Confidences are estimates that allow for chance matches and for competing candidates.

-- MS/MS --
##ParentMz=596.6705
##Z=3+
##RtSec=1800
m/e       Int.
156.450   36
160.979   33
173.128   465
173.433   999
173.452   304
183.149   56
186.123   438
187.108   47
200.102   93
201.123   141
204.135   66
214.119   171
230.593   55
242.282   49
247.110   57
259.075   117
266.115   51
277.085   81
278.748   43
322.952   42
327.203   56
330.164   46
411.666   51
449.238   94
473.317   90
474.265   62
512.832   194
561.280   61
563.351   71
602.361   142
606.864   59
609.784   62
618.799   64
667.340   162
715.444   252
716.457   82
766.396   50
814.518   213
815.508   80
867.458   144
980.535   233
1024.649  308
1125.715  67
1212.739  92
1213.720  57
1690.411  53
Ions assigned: 473.317 is y(4) | 602.361 is y(5) +E | 715.444 is y(6) +L | 814.518 is y(7) +V | 1024.649 is y(9) +PI | 512.832 is y(9)^2 | 1125.715 is y(10) +T | 563.351 is y(10)^2 | 1212.739 is y(11) +S | 606.864 is y(11)^2 | 201.123 is b(2) +SI | 330.164 is b(3) +E | 173.128 is a(2)
Call: SIEM(+15.99)VSTPIVLEAVRK (99%)
Formula: C78H138N20O25S
Calculated monoisotopic mass: 1786.9863 Da
Precursor mass error: +1.9 ppm
Explained intensity: 35%
Backbone bonds with an ion: 9 of 15
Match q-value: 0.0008
From protein: Transcription antiterminator (CD630_05160, Q188W2)
Protein positions: 664-679
Organism: Clostridioides difficile
Precursor neutral mass: 1786.990 Da

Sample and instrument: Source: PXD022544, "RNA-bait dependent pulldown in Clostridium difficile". Sample source (organism): Clostridioides difficile 630. The sample: strain: 630; material: cell lysate; extract: RNA-bait pull-down eluate (streptavidin beads). Peptides were generated by digestion with trypsin. Instrument: Orbitrap Fusion; fragmentation: HCD.